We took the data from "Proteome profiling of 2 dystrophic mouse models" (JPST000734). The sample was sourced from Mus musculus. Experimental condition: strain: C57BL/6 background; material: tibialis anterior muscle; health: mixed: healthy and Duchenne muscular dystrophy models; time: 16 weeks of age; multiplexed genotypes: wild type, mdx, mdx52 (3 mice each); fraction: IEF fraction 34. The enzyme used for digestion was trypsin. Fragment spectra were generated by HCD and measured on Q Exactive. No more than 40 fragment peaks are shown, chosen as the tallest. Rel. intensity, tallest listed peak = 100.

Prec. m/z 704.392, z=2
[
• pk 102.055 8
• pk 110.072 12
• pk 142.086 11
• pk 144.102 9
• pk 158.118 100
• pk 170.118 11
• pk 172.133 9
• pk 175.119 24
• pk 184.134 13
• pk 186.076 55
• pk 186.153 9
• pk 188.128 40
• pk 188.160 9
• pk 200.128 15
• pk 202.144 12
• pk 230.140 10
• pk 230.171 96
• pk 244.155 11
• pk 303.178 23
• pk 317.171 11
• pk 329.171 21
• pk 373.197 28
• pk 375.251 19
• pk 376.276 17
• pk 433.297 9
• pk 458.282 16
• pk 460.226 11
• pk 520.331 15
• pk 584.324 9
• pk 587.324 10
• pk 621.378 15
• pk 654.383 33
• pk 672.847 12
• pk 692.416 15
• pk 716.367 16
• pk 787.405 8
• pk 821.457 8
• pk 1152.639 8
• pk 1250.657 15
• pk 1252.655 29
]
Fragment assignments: 230.171 is whole tag | 376.276 is y(1)+ | 716.367 is b(3)+ | 458.282 is b(1)+ | 520.331 is y(3)+ | 621.378 is y(4)+ | 692.416 is y(5)+ | 587.324 is b(2)+ | 433.297 is y(2)+ | 821.457 is y(6)+ | 102.055 is imm. E | 787.405 is b(4)+
Interpretation: [TMT6plex]-K[Succinyl]EEATSGK[TMT6plex]
Probability correct: 90%
Modifications: a TMT 6/10/11-plex tag on the N-terminus, succinylation on K1 and a TMT 6/10/11-plex tag on K8; Monoisotopic mass: 1406.7659 Da; Matched intensity: 29%; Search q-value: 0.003; Neutral mass: 1406.769 Da; Order not shown by the fragments: none